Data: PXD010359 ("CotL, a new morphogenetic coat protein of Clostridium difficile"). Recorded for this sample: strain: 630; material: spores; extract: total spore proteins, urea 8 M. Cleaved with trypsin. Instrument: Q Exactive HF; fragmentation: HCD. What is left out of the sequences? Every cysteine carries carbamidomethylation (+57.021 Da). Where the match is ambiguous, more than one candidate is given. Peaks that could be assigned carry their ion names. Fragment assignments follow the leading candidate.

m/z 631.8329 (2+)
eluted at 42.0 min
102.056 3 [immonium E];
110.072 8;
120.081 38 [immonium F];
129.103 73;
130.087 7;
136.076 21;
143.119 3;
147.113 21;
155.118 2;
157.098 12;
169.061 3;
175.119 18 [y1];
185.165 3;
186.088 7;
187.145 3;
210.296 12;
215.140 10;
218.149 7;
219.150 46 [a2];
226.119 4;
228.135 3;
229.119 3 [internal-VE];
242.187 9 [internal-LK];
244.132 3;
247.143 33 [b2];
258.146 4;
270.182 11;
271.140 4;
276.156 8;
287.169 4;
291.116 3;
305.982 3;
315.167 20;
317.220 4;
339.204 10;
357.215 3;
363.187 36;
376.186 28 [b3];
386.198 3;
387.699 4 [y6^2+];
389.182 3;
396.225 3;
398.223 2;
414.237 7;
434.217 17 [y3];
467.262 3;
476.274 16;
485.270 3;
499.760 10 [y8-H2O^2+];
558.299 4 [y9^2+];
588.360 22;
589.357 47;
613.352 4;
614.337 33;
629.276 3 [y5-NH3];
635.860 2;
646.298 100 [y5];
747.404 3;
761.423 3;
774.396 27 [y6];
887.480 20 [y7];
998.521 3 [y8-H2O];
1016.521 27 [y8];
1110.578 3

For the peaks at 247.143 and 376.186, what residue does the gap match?
Gap: 129.043 | Match: glutamate (E) | Residue mass: 129.043

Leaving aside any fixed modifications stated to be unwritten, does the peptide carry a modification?
None to report.

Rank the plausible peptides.
- FVELKPDCVR (confidence 99%)

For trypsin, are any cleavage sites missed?
None.